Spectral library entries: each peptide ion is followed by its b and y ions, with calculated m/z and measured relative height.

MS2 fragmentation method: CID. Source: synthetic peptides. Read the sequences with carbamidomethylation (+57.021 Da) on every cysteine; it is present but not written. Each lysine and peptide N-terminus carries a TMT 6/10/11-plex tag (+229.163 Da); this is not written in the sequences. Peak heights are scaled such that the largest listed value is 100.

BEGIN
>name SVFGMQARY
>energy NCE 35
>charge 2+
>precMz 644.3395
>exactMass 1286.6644
#Ion m/z|I|label
317.202|19|b1
338.182|2|y2
409.219|5|y3
416.271|19|b2
537.278|2|y4
553.803|93|b8(2+)
563.339|100|b3
620.361|33|b4
668.318|2|y5
725.340|19|y6
751.401|24|b5
872.408|29|y7
879.460|26|b6
950.497|17|b7
971.477|19|y8
END

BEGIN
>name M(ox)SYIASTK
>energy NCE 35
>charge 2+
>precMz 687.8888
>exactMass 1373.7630
#Ion m/z|I|label
376.276|39|y1
377.206|27|b1
464.238|14|b2
477.323|25|y2
499.790|2|y7(2+)
564.355|56|y3
627.301|40|b3
635.393|100|y4
740.385|42|b4
748.477|63|y5
811.422|24|b5
898.454|12|b6
911.540|37|y6
998.572|59|y7
999.502|32|b7
END

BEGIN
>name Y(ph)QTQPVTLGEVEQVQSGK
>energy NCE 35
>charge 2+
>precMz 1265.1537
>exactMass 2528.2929
#Ion m/z|I|label
376.276|7|y1
433.297|7|y2
473.200|8|b1
520.329|17|y3
601.258|12|b2
616.838|1|y9(2+)
648.388|21|y4
701.891|3|y11(2+)
702.306|7|b3
747.456|15|y5
752.414|2|y12(2+)
801.949|9|y13(2+)
830.365|71|b4
850.475|1|y14(2+)
875.515|25|y6
914.504|2|y15(2+)
927.417|5|b5
965.028|2|y16(2+)
1004.557|34|y7
1026.486|44|b6
1029.057|6|y17(2+)
1103.626|26|y8
1127.534|4|b7
1232.668|57|y9
1240.618|17|b8
1289.690|67|y10
1297.639|6|b9
1402.774|24|y11
1426.682|18|b10
1503.822|48|y12
1525.750|17|b11
1602.890|6|y13
1654.793|20|b12
1699.943|100|y14
1782.851|10|b13
1828.001|7|y15
1881.920|15|b14
1929.049|6|y16
END

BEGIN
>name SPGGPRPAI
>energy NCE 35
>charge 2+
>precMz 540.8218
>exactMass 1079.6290
#Ion m/z|I|label
203.139|1|y2
300.192|13|y3
317.202|34|b1
382.724|4|y8(2+)
391.230|56|b6(2+)
439.756|4|b7(2+)
471.276|9|b3
475.274|10|b8(2+)
528.298|19|b4
553.346|4|y5
610.367|3|y6
625.351|2|b5
667.389|4|y7
764.441|100|y8
781.452|4|b6
END

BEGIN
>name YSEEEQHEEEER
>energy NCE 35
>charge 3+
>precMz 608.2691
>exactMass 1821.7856
#Ion m/z|I|label
175.119|4|y1
304.162|47|y2
393.234|7|b1
414.678|26|y6(2+)
433.204|12|y3
478.707|6|y7(2+)
480.266|10|b2
543.228|9|y8(2+)
562.247|36|y4
566.759|31|b7(2+)
609.308|4|b3
631.280|35|b8(2+)
672.271|2|y10(2+)
691.289|63|y5
695.802|34|b9(2+)
715.787|3|y11(2+)
738.351|41|b4
760.323|100|b10(2+)
824.844|29|b11(2+)
828.348|42|y6
867.393|47|b5
956.407|4|y7
995.452|44|b6
1085.449|1|y8
1132.511|1|b7
END

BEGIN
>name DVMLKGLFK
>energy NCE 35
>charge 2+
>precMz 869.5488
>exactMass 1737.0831
#Ion m/z|I|label
345.197|9|b1
376.276|24|y1
444.266|6|b2
523.344|10|y2
525.857|5|y5(2+)
551.838|2|b6(2+)
575.306|9|b3
582.399|3|y6(2+)
608.380|3|b7(2+)
636.428|5|y3
647.920|9|y7(2+)
681.915|8|b8(2+)
688.390|7|b4
693.450|28|y4
697.454|100|y8(2+)
1045.648|14|b5
1050.708|9|y5
1102.669|4|b6
1163.792|5|y6
1215.754|9|b7
1294.832|7|y7
1362.822|13|b8
1393.901|5|y8
END

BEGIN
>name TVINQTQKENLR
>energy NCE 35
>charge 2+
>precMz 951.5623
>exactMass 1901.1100
#Ion m/z|I|label
288.203|3|y2
331.218|30|b1
402.246|52|y3
430.286|60|b2
531.289|12|y4
543.370|55|b3
559.330|1|y7(2+)
623.359|7|y8(2+)
657.413|45|b4
680.381|16|y9(2+)
686.422|13|b8(2+)
736.923|25|y10(2+)
750.943|30|b9(2+)
785.472|45|b5
786.457|31|y11(2+)
807.964|42|b10(2+)
864.506|97|b11(2+)
886.520|24|b6
888.546|45|y5
1014.578|21|b7
1016.605|27|y6
1117.653|54|y7
1245.711|39|y8
1359.754|100|y9
1371.836|18|b8
1472.838|73|y10
1500.879|36|b9
1571.907|33|y11
1614.922|15|b10
1728.006|46|b11
END